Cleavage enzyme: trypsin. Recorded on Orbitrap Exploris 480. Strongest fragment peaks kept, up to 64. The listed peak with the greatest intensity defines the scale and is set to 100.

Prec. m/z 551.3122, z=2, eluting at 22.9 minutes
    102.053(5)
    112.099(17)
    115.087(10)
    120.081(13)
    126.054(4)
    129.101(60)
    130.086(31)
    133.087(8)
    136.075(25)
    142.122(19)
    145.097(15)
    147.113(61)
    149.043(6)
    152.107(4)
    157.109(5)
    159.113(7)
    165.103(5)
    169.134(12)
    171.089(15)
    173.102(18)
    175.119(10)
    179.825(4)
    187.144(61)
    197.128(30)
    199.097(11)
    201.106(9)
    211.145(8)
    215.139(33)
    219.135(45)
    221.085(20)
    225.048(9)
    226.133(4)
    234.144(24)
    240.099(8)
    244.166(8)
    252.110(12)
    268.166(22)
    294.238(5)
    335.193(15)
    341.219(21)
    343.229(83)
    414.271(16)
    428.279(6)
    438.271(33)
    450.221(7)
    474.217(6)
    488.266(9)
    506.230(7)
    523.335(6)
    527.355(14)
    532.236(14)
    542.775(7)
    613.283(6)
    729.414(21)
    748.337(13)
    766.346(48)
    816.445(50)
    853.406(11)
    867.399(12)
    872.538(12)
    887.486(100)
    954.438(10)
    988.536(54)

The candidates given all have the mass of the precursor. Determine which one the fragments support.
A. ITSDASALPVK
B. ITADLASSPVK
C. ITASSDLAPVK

ITASSDLAPVK, listed as C. Count of matched b and y ions: 6 for A, 6 for B and 9 for C.

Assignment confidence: very high, 99%
Matched peaks: 129.10: y1-H2O+, 130.09: y1-NH3+, 147.11: y1+, 187.14: a2+, 197.13: b2-H2O+, 215.14: b2+, 268.17: b3-H2O+, 343.23: y3+, 414.27: y4+, 527.36: y5+, 729.41: y7+, 816.45: y8+, 887.49: y9+, 988.54: y10+